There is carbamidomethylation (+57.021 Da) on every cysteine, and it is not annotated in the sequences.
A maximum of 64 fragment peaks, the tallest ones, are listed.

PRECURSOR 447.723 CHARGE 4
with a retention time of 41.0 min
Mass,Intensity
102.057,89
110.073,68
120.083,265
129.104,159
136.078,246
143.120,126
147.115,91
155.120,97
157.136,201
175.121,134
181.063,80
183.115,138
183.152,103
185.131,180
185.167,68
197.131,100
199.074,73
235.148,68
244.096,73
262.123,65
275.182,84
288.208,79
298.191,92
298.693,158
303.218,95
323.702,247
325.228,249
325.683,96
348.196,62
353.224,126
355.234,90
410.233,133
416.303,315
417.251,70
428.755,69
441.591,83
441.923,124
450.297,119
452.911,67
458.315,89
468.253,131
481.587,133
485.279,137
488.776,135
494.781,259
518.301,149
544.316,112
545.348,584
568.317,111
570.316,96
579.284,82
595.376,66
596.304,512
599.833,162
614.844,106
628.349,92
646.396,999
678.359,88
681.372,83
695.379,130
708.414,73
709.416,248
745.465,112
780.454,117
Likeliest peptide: EDTSSEKAEFDVFKR, probability 90%
Mods: none
Monoisotopic mass: 1786.8374 Da
Share of listed intensity explained: 10%
Bonds covered: 6 of 14
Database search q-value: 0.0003
Organism: Carnobacterium maltaromaticum
Stretches of unproven order: E1-T3, S5-E6, K7-D11, V12-F13
Peaks accounted for: 102.057 is a1+, 120.083 is imm(F), 175.121 is y1+, 275.182 is y4++, 303.218 is y2+, 481.587 is y12+++, 570.316 is y9++, 678.359 is y11++

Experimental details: Conditions of this sample: material: bacterial cells; medium: meat simulation medium; time: exponential growth phase. Protease for the digest: trypsin. The instrument in this experiment was Q Exactive HF-X; ions were fragmented by HCD.